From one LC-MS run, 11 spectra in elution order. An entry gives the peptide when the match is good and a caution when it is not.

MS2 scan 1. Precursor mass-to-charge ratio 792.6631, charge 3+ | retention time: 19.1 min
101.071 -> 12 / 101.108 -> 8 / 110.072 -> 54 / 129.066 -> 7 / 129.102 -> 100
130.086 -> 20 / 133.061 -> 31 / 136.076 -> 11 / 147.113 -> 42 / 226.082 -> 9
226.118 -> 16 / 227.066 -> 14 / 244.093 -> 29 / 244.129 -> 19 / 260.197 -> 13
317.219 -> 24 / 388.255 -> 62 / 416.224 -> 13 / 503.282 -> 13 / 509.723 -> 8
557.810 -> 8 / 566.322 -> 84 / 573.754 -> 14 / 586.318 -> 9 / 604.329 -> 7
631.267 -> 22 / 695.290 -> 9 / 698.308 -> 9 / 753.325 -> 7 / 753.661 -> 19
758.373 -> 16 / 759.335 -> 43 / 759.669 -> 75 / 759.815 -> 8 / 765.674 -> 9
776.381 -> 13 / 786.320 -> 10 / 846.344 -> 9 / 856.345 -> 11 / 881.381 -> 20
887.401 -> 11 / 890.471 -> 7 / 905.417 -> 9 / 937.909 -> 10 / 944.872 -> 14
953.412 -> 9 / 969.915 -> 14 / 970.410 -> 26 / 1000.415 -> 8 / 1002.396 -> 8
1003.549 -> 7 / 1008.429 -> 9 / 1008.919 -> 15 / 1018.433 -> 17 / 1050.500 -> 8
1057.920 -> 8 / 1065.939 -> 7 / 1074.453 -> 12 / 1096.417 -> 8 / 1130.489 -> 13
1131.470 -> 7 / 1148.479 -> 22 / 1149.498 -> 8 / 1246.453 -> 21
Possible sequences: {"KDQGGYTMHQDQEGDT(+79.97)DAGLK isolated at M+2": "high"}
Mods: phosphorylation on T16
Calculated mass: 2372.9580 Da
Organism: Homo sapiens
Observed mass: 2374.967 Da (M+2 peak)
Order taken from the database: K1-D2, Q3-G5, Y6-M8, G14-T16
Ion assignments:
101.071 → imm(Q)
101.108 → a1
110.072 → imm(H)
129.066 → internal AG
129.102 → y1-H2O
130.086 → y1-NH3
136.076 → imm(Y)
147.113 → y1
226.118 → b2-H2O
244.093 → internal DQ
244.129 → b2
260.197 → y2
317.219 → y3
388.255 → y4
503.282 → y5
509.723 → b9++
573.754 → b10++
586.318 → y6-H3PO4
631.267 → b11++
695.290 → b12++
698.308 → y13-H3PO4++
758.373 → y8-H3PO4
759.335 → parent-H3PO4+++
759.669 → parent-H3PO4+++ M+1
759.815 → b13++
786.320 → parent-NH3+++
856.345 → y8
881.381 → b8
887.401 → y9-H3PO4
944.872 → y16++
1018.433 → b9
1074.453 → y20-H3PO4++
1096.417 → y10-NH3
1130.489 → y11-H3PO4

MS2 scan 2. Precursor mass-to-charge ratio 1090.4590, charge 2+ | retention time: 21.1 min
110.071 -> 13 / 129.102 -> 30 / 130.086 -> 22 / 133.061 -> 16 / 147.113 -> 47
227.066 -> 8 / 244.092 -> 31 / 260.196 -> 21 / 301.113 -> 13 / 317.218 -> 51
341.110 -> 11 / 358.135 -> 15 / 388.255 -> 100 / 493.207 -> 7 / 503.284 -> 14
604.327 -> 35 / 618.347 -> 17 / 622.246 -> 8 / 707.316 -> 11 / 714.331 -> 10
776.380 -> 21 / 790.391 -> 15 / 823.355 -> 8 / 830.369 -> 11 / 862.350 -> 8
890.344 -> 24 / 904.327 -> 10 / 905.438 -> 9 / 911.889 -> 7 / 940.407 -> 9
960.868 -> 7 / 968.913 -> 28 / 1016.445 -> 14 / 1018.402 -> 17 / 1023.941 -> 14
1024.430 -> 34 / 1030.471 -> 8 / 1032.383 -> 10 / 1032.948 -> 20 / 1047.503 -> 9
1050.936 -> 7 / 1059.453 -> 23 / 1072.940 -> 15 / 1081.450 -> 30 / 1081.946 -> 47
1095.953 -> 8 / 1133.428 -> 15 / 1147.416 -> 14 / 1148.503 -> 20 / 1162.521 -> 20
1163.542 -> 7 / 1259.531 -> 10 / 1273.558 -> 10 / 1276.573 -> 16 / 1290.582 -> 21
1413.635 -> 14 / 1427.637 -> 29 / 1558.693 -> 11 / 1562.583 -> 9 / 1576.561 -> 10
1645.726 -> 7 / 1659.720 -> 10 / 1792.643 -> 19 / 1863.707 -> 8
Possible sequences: {"DQGGYTMHQDQEGDTD(+14.02)AGLK": "low", "DQGGYTMHQDQEGD(+14.02)TDAGLK": "very low", "DQGGYTMHQDQE(+14.02)GDTDAGLK": "very low"}
Organism: Homo sapiens
Observed mass: 2178.903 Da
Ion assignments (first sequence):
110.071 → imm(H)
129.102 → y1-H2O
130.086 → y1-NH3
147.113 → y1
227.066 → b2-NH3
244.092 → b2
260.196 → y2
301.113 → b3
317.218 → y3
341.110 → b4-NH3
358.135 → b4
388.255 → y4
618.347 → y6
622.246 → b6
790.391 → y8
830.369 → y15++
862.350 → a8
890.344 → b8
911.889 → y16++
940.407 → y17++
960.868 → b18++
968.913 → y18++
1018.402 → b9
1023.941 → y19-H2O++
1024.430 → y19-NH3++
1030.471 → y10-NH3
1032.948 → y19++
1047.503 → y10
1081.450 → parent-H2O++
1081.946 → parent-NH3++
1133.428 → b10
1162.521 → y11
1273.558 → y12-NH3
1290.582 → y12
1427.637 → y13
1562.583 → b14
1659.720 → y15
1863.707 → b17

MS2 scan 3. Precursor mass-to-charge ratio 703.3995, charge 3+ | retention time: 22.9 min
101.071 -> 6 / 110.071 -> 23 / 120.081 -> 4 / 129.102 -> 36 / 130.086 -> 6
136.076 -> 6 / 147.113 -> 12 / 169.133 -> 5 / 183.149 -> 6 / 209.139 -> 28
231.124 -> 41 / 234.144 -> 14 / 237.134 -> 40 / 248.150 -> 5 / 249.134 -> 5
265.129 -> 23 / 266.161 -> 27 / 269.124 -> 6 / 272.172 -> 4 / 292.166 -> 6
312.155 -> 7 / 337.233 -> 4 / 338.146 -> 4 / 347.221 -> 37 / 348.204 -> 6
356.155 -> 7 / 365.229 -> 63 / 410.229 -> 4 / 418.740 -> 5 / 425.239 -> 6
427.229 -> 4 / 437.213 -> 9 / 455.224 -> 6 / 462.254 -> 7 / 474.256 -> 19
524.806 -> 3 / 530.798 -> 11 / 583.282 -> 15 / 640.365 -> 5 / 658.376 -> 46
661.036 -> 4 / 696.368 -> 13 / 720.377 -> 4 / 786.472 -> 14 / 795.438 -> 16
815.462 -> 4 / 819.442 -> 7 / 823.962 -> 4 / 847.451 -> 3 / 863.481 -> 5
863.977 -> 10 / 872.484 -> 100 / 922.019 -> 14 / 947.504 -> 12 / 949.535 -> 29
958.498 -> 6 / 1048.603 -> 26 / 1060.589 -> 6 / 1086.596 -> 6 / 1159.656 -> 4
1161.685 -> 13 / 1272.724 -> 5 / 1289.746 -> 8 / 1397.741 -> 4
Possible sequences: {"KHVPGGGSVQIVYKPVDLSK": "high"}
Mods: none
Calculated mass: 2107.1790 Da
Precursor mass error: -1.1 ppm
Organism: Homo sapiens
Observed mass: 2107.177 Da
Order taken from the database: K1-H2, P4-S8, P15-V16, D17-L18
Ion assignments:
101.071 → imm(Q)
110.071 → imm(H)
129.102 → y1-H2O
130.086 → y1-NH3
136.076 → imm(Y)
147.113 → y1
209.139 → internal HV-CO
234.144 → y2
237.134 → internal HV
248.150 → b2-H2O
249.134 → b2-NH3
266.161 → b2
269.124 → internal PGGG
292.166 → internal YK
312.155 → internal PVD
337.233 → a3
347.221 → b3-H2O
348.204 → b3-NH3
356.155 → internal PGGGS
365.229 → b3
410.229 → b9++
425.239 → internal PVDL
455.224 → internal PGGGSV
462.254 → y4
474.256 → b10++
524.806 → y9++
530.798 → b11++
640.365 → y6-H2O
658.376 → y6
720.377 → b8
786.472 → y7
815.462 → b16-NH3++
819.442 → b9
863.481 → y17-H2O++
863.977 → y17-NH3++
872.484 → y17++
922.019 → y18++
947.504 → b10
949.535 → y8
1048.603 → y9
1060.589 → b11
1159.656 → b12
1161.685 → y10
1272.724 → y11-NH3
1289.746 → y11

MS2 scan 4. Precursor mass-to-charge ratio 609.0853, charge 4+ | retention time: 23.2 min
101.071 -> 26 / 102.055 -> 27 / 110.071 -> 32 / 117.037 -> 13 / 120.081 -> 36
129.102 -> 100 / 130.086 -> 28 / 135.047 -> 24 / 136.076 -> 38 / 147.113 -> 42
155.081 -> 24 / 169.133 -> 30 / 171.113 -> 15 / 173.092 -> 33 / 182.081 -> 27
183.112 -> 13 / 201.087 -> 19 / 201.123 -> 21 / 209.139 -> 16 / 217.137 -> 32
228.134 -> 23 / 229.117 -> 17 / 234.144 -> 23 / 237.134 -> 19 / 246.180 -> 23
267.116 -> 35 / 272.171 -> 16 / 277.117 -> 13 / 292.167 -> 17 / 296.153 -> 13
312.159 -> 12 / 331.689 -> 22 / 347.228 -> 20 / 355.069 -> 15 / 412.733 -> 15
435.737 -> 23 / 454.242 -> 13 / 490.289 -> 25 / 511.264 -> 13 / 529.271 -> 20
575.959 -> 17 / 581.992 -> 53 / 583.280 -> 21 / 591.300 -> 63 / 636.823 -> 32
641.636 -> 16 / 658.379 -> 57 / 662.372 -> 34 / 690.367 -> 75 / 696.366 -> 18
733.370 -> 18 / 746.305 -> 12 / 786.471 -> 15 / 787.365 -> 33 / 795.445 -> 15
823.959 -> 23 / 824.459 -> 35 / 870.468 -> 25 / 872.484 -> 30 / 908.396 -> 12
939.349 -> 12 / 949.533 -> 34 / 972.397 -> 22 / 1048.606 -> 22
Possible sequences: {"DN(-17.03)IKHVPGGGSVQIVYKPVDLSK": "medium"}
Observed mass: 2432.312 Da
Ion assignments:
101.071 → imm(Q)
110.071 → imm(H)
129.102 → y1-H2O
130.086 → y1-NH3
136.076 → imm(Y)
147.113 → y1
234.144 → y2
347.228 → y3
581.992 → y17+++
636.823 → b13++
658.379 → y6
696.366 → b20+++
786.471 → y7
795.445 → y15++
823.959 → y16++
824.459 → y16++ M+1
872.484 → y17++
949.533 → y8
1048.606 → y9

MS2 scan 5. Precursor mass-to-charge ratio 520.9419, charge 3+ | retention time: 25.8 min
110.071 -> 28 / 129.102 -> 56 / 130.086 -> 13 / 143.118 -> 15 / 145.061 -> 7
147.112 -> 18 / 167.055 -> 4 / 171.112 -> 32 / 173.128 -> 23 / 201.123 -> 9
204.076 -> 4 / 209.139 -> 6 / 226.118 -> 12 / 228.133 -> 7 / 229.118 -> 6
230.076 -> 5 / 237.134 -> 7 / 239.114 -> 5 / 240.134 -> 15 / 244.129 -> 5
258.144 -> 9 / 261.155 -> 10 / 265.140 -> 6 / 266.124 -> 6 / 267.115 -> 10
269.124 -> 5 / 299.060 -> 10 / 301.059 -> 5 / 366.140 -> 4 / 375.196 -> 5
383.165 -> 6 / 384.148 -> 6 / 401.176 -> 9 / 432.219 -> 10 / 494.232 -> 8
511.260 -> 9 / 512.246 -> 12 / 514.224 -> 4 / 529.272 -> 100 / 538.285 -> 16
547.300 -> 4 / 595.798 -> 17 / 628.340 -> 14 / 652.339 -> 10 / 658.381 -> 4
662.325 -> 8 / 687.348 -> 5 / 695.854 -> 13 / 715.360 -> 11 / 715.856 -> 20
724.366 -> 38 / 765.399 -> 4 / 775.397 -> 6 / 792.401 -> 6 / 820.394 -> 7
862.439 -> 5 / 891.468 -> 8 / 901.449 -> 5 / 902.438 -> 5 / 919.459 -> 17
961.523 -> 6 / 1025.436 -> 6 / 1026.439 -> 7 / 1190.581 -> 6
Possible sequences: {"IGSLDNIT(-18.01)HVPGGGNK": "medium", "IGSLD(-18.01)NITHVPGGGNK": "very low"}
Organism: Homo sapiens
Observed mass: 1559.804 Da
Ion assignments (first sequence):
110.071 → imm(H)
129.102 → y1-H2O
130.086 → y1-NH3
143.118 → a2
145.061 → internal GS
147.112 → y1
171.112 → b2
173.128 → internal SL-CO
201.123 → internal SL
209.139 → internal HV-CO
228.133 → internal NI
229.118 → internal LD
230.076 → internal DN
237.134 → internal HV
240.134 → b3-H2O
244.129 → y2-NH3
258.144 → b3
261.155 → y2
265.140 → y6++
269.124 → internal PGGG
375.196 → y4
383.165 → internal PGGGN
432.219 → y5
512.246 → y6-NH3
529.272 → y6
538.285 → y11++
595.798 → y12++
628.340 → y7
652.339 → y13++
687.348 → y14-NH3++
695.854 → y14++
715.360 → y15-H2O++
715.856 → y15-NH3++
724.366 → y15++
765.399 → y8
961.523 → y10
1190.581 → y12

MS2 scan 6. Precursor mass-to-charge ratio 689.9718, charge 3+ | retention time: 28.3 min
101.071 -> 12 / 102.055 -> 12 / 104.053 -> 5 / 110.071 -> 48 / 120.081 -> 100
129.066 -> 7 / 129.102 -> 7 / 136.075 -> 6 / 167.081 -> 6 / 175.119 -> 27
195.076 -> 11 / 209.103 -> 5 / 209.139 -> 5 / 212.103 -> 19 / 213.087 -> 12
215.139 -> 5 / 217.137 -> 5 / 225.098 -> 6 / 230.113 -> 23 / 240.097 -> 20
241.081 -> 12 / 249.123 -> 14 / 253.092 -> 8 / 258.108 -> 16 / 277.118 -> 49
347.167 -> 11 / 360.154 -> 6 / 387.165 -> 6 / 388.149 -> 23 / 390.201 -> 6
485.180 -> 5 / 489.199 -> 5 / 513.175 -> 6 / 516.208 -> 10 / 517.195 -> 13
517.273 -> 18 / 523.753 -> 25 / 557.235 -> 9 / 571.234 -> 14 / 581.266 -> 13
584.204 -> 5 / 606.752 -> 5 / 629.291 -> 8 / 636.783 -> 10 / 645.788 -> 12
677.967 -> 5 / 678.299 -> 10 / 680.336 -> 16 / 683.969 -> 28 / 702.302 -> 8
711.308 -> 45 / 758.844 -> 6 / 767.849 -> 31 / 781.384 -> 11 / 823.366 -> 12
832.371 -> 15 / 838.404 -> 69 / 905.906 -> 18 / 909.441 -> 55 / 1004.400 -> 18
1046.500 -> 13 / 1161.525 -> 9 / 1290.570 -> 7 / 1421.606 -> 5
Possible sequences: not identified
Observed mass: 2066.894 Da

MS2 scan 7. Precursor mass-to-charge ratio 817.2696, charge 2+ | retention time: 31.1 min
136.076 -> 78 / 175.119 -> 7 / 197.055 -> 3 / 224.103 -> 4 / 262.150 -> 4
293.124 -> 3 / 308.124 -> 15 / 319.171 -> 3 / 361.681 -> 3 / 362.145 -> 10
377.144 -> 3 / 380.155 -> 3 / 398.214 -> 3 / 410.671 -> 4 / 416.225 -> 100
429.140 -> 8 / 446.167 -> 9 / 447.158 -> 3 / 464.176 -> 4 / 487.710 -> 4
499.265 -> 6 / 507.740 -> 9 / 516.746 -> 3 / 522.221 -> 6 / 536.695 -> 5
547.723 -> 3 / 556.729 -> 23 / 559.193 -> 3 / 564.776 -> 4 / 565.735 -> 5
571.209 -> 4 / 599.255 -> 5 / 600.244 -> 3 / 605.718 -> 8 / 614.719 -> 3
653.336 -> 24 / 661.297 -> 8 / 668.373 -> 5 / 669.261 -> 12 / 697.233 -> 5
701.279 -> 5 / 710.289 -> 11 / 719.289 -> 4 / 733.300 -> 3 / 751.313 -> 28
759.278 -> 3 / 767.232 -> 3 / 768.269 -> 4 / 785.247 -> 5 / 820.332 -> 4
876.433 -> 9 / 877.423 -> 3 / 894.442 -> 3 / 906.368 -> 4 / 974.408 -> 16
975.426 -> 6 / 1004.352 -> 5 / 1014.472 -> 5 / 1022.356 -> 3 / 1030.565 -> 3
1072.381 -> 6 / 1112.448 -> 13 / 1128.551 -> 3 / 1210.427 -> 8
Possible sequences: {"SGYSS(+79.97)PGS(+79.97)PGT(+79.97)PGSR": "fairly high", "SGYS(+79.97)SPGS(+79.97)PGT(+79.97)PGSR": "very low"}
Mods: phosphorylation on S5, phosphorylation on S8 and phosphorylation on T11
Calculated mass: 1632.5260 Da
Precursor mass error: -0.8 ppm
Organism: Homo sapiens
Observed mass: 1632.525 Da
Order taken from the database: S1-Y3, S4-S5, P6-S8, P9-T11
Ion assignments (first sequence):
136.076 → imm(Y)
175.119 → y1
262.150 → y2
308.124 → b3
319.171 → y3
377.144 → b4-H2O
398.214 → y4-H2O
410.671 → y8-H3PO4++
416.225 → y4
464.176 → b5-H3PO4
487.710 → y10-H3PO4++
499.265 → y5-H3PO4
536.695 → y10++
571.209 → y11-H3PO4++
614.719 → y12-H3PO4++
653.336 → y7-H3PO4
733.300 → y7-H2O
751.313 → y7
785.247 → b8-H3PO4
820.332 → y8-H3PO4
974.408 → y10-H3PO4
1072.381 → y10

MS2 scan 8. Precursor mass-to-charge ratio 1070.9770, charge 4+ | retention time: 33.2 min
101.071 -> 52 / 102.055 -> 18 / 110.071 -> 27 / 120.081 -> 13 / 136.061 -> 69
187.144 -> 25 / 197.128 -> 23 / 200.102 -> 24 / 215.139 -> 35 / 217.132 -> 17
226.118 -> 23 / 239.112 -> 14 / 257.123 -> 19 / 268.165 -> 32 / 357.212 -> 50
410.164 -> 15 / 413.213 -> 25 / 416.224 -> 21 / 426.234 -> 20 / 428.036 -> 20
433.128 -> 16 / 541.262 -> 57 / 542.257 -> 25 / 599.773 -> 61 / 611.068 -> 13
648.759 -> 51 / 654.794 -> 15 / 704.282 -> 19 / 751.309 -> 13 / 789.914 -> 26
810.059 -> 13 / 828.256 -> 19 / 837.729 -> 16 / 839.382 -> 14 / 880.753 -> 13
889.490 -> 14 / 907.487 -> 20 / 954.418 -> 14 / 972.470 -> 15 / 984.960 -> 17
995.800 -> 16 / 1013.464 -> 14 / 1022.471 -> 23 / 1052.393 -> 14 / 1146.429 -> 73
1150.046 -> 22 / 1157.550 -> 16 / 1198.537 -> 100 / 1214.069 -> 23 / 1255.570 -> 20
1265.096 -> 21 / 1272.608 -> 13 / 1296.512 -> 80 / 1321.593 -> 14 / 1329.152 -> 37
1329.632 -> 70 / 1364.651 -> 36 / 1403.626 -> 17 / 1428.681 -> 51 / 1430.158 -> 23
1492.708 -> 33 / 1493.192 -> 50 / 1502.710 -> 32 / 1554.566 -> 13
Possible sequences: {"LTAAQALTHPFFEPFRDPEEETEAQQ(+0.98)PFDDS(+79.97)LEHEK": "medium", "LTAAQALTHPFFEPFRDPEEETEAQQPFDDS(+79.97)LEHEK isolated at M+1": "very low"}
Observed mass: 4279.879 Da
Ion assignments (first sequence):
101.071 → imm(Q)
102.055 → imm(E)
110.071 → imm(H)
120.081 → imm(F)
187.144 → a2
197.128 → b2-H2O
200.102 → internal AQ
215.139 → b2
239.112 → internal TH
268.165 → b3-H2O
357.212 → b4
413.213 → y3
542.257 → y4
599.773 → y10-H3PO4++
648.759 → y10++
704.282 → y11-H2O++
839.382 → y7-H3PO4
889.490 → b9-H2O
907.487 → b9
954.418 → y8-H3PO4
995.800 → b26+++
1052.393 → y8
1198.537 → y10-H3PO4
1214.069 → b21++
1296.512 → y10
1364.651 → b24++
1428.681 → b25++
1493.192 → b26++

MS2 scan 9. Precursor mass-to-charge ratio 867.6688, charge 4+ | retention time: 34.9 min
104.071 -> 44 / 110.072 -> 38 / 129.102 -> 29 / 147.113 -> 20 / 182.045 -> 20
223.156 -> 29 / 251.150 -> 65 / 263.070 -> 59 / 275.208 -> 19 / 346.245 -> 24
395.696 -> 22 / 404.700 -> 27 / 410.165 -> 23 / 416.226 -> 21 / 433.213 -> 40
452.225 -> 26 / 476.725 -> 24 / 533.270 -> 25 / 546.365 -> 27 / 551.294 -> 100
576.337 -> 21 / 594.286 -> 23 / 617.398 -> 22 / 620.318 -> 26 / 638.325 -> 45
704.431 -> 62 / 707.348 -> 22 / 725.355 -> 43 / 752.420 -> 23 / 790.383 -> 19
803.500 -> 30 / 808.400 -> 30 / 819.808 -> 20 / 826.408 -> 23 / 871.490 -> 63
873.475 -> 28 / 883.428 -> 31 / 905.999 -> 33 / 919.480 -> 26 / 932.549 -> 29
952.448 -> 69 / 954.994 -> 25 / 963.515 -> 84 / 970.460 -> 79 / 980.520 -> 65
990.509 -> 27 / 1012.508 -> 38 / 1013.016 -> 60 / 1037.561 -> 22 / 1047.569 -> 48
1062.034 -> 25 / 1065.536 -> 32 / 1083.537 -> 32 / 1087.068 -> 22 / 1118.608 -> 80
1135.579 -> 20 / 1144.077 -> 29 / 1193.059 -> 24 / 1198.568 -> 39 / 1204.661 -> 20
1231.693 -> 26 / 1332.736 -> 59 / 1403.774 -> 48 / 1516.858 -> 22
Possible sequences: {"HLSNVSSTGSIDM(+15.99)VDS(+79.97)PQLATLADEVSASLAKQ": "low", "HLSNVSSTGSIDM(+15.99)VDSPQLATLADEVSAS(+79.97)LAKQ": "very low", "HLSNVSSTGSIDM(+15.99)VDSPQLATLADEVS(+79.97)ASLAKQ": "very low", "HLSNVSSTGSIDM(+15.99)VDSPQLAT(+79.97)LADEVSASLAKQ": "very low"}
Organism: Homo sapiens
Observed mass: 3466.646 Da
Ion assignments (first sequence):
110.072 → imm(H)
223.156 → a2
251.150 → b2
263.070 → internal DM(+15.99)
404.700 → b8-H2O++
433.213 → b9-H2O++
452.225 → b4
476.725 → b10-H2O++
533.270 → b11-H2O++
551.294 → b5
620.318 → b6-H2O
638.325 → b6
707.348 → b7-H2O
725.355 → b7
808.400 → b8-H2O
826.408 → b8
883.428 → b9
952.448 → b10-H2O
970.460 → b10
1065.536 → b11-H2O
1083.537 → b11
1193.059 → y22++
1198.568 → b12

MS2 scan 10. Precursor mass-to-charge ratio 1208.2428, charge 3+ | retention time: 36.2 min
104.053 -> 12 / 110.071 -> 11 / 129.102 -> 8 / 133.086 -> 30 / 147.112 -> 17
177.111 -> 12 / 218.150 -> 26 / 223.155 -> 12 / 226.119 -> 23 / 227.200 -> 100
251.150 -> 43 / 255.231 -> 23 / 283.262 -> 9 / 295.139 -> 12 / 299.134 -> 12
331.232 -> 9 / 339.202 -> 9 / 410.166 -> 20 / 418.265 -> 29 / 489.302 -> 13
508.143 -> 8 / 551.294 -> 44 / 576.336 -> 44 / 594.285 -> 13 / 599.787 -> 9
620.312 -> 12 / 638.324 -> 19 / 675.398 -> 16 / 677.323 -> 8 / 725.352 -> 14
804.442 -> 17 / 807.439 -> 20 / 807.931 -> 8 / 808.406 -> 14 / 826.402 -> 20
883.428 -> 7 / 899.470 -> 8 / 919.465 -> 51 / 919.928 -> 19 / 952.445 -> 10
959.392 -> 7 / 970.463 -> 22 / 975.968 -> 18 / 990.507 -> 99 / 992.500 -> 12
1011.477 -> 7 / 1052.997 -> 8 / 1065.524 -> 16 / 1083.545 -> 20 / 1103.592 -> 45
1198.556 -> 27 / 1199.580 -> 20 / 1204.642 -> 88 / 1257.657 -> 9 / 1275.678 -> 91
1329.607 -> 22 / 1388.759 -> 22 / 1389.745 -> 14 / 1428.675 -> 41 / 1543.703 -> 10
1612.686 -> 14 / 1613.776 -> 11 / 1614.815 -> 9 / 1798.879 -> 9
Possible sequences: {"HLSNVSSTGSIDMVDS(+79.97)PQLATLADEVSASLAKQ(+0.98)GL": "fairly high"}
Mods: phosphorylation on S16 and deamidation on Q33
Calculated mass: 3621.7121 Da
Precursor mass error: -1.5 ppm
Organism: Homo sapiens
Observed mass: 3621.707 Da
Order taken from the database: H1-L2, S3-V5, S16-D24, E25-L35
Ion assignments:
104.053 → imm(M)
110.071 → imm(H)
223.155 → a2
251.150 → b2
339.202 → internal PQL
508.143 → internal DS(+79.97)PQ
551.294 → b5
599.787 → b12++
620.312 → b6-H2O
638.324 → b6
725.352 → b7
826.402 → b8
883.428 → b9
899.470 → y18-H2O++
952.445 → b10-H2O
959.392 → b18-H2O++
970.463 → b10
975.968 → b19-H3PO4++
1011.477 → b20-H3PO4++
1065.524 → b11-H2O
1083.545 → b11
1103.592 → y11
1198.556 → b12
1329.607 → b13
1428.675 → b14
1543.703 → b15

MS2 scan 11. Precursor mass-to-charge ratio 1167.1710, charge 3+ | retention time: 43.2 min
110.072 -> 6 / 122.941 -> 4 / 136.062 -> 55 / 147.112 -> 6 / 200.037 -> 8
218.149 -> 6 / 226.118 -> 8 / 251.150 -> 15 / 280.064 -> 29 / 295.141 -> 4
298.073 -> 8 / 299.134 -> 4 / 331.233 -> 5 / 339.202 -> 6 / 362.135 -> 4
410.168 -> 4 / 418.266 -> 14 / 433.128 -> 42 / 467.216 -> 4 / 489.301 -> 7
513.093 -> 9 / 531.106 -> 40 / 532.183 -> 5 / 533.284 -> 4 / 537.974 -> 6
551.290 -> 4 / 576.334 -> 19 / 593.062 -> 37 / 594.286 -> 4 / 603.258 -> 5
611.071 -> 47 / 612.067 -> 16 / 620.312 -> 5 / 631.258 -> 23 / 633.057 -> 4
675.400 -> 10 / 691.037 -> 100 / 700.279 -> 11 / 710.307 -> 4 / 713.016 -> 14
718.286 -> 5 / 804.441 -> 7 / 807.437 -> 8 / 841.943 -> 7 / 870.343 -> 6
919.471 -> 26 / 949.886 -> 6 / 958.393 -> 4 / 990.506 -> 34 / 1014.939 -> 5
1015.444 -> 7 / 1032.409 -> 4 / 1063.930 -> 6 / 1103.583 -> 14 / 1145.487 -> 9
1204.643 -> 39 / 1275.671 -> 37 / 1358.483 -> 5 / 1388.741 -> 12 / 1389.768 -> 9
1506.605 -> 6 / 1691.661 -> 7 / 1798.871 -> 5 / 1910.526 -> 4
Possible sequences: {"HLS(+79.97)NVSS(+79.97)TGSIDM(+15.99)VDS(+79.97)PQLATLADEVSASLAK": "very low", "HLS(+79.97)NVSSTGS(+79.97)IDM(+15.99)VDS(+79.97)PQLATLADEVSASLAK": "very low", "HLS(+79.97)NVSST(+79.97)GSIDM(+15.99)VDS(+79.97)PQLATLADEVSASLAK": "very low"}
Organism: Homo sapiens
Observed mass: 3498.491 Da
Ion assignments (first sequence):
110.072 → imm(H)
147.112 → y1
218.149 → y2
226.118 → internal PQ
251.150 → b2
331.233 → y3
339.202 → internal PQL
362.135 → internal DM(+15.99)V
418.266 → y4
489.301 → y5
532.183 → b4
533.284 → b5-H3PO4
576.334 → y6
620.312 → b6-H3PO4
631.258 → b5
675.400 → y7
700.279 → b6-H2O
718.286 → b6
804.441 → y8
807.437 → y16++
841.943 → y17-H3PO4++
919.471 → y9
990.506 → y10
1032.409 → b10-H3PO4
1063.930 → b19-H3PO4++
1103.583 → y11
1145.487 → b11-H3PO4
1204.643 → y12
1275.671 → y13
1358.483 → b12
1388.741 → y14
1506.605 → b14-H3PO4

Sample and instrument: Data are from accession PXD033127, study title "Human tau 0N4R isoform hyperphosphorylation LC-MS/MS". This sample is of Homo sapiens origin. Experimental condition: material: recombinant tau 0N4R protein; genotype: wild type tau; treatment: PKA then SAPK4 phosphorylation. Protease used: trypsin. These spectra were measured on Q Exactive.